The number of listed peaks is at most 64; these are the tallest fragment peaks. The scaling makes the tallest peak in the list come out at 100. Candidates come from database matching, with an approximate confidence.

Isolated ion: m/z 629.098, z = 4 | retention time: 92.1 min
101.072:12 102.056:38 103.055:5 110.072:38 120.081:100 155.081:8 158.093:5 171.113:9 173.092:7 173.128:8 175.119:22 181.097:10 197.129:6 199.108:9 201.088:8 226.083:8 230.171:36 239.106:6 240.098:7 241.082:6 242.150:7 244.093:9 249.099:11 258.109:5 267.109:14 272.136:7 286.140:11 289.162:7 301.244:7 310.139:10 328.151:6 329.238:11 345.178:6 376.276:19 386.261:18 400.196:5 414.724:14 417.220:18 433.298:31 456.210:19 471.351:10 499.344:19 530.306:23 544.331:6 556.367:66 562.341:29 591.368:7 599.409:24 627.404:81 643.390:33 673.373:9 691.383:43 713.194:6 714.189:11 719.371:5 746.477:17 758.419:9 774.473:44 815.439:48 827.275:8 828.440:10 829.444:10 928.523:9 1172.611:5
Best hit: [+229.1629]-VGIGAFPTEQINEIGDLLQNR
Confidence in the match: 99%
Mods: a TMT 6/10/11-plex tag on the N-terminus
Molecular formula: C108[13C]4H182N29[15N]O35
Bond coverage: 14 of 20
Source protein: Adenylosuccinate synthetase isozyme 1 (Adss1, P28650)
Location: 305-325
Residues the ladder does not order: P7-E13
Matched peaks:
101.072	Q immonium
102.056	E immonium
120.081	F immonium
158.093	y1-NH3
171.113	int(GI)
175.119	y1
181.097	int(PT-H2O)
199.108	int(PT)
226.083	int(NE-H2O)
230.171	whole tag
240.098	int(EQ-H2O)
242.150	int(QI)
244.093	int(NE)
258.109	int(EQ)
272.136	y2-NH3
286.140	int(IGD)
289.162	y2
301.244	a1
310.139	int(PTE-H2O)
328.151	int(PTE)
329.238	b1
386.261	b2
400.196	y3-NH3
417.220	y3
456.210	int(PTEQ)
471.351	a3
499.344	b3
530.306	y4
556.367	b4
599.409	a5
627.404	b5
643.390	y5
746.477	a6
758.419	y6
774.473	b6
815.439	y7
928.523	y8

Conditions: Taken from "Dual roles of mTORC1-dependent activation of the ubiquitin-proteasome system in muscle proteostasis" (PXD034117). Sample origin: Mus musculus. Conditions of this sample: material: skeletal muscle. Digestion was done with trypsin. Acquisition was done on Q Exactive HF.